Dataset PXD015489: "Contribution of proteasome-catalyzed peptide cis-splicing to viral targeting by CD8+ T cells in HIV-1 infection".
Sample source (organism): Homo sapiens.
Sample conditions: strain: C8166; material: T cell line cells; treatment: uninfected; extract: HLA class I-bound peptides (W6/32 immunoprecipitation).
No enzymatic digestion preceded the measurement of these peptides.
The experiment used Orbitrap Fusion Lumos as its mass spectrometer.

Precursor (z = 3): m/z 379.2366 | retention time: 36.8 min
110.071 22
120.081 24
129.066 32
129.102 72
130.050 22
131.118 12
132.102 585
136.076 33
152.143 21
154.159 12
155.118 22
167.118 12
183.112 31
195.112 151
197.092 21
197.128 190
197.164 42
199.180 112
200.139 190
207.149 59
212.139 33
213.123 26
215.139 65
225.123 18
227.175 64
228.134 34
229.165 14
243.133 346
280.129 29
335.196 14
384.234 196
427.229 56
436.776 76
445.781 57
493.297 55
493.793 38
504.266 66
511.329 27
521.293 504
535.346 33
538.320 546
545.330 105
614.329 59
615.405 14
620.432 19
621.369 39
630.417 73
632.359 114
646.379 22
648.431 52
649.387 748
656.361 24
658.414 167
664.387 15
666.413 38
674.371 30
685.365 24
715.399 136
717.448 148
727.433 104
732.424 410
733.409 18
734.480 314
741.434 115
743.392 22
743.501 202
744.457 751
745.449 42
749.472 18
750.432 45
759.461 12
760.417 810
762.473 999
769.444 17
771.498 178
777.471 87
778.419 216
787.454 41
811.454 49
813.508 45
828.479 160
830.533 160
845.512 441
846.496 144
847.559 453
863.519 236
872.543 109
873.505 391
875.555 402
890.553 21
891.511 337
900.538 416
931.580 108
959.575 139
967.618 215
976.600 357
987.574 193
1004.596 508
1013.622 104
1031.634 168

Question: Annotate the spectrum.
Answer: {"110.071": "H immonium", "132.102": "y1", "200.139": "a2", "228.134": "b2", "243.133": "y2-H2O", "384.234": "b3", "445.781": "y7-H2O^2+", "493.297": "a4", "493.793": "b8-H2O^2+", "504.266": "b4-NH3", "511.329": "y8^2+", "521.293": "b4", "535.346": "internal-LRHK", "615.405": "y5", "632.359": "b5-NH3", "649.387": "b5", "734.480": "a6", "744.457": "b6-H2O", "745.449": "b6-NH3", "762.473": "b6", "847.559": "a7", "875.555": "b7", "890.553": "y7-H2O", "976.600": "a8", "987.574": "b8-NH3", "1004.596": "b8"}

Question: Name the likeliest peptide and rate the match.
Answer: NLRHKLLEL (0.99)

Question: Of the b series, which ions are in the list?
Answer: b2, b3, b4, b5, b6, b7 and b8.

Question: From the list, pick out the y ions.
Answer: y1, y5 and y8.

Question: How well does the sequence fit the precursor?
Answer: The mass error is +0.6 ppm, as the calculated m/z is 379.2364.